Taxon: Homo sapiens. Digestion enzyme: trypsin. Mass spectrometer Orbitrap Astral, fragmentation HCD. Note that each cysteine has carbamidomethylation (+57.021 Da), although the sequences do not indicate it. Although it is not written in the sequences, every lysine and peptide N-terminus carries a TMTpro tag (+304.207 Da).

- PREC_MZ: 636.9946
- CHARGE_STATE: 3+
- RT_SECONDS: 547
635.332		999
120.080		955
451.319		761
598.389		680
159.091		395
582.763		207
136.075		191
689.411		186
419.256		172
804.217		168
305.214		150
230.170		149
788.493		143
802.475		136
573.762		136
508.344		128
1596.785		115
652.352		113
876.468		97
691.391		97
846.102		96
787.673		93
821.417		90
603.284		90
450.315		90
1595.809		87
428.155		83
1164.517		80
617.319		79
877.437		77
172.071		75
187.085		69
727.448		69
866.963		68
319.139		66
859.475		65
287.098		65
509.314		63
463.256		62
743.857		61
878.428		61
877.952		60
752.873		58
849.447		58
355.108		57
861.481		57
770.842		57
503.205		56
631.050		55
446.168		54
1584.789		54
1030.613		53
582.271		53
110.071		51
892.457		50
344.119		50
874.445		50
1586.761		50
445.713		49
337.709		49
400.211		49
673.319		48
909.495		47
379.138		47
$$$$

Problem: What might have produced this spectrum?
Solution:
#1 NTDWGDNGFFK, 99%

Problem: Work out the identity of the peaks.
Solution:
- 635.33: b3
- 120.08: F immonium
- 451.32: y1
- 598.39: y2
- 159.09: W immonium
- 419.26: b1
- 305.21: whole tag
- 802.48: y4
- 821.42: b4
- 1164.52: b8
- 617.32: b3-H2O
- 172.07: NG internal
- 727.45: y3-H2O
- 319.14: NGF internal
- 287.10: GDN internal
- 878.43: b5
- 344.12: GDNG internal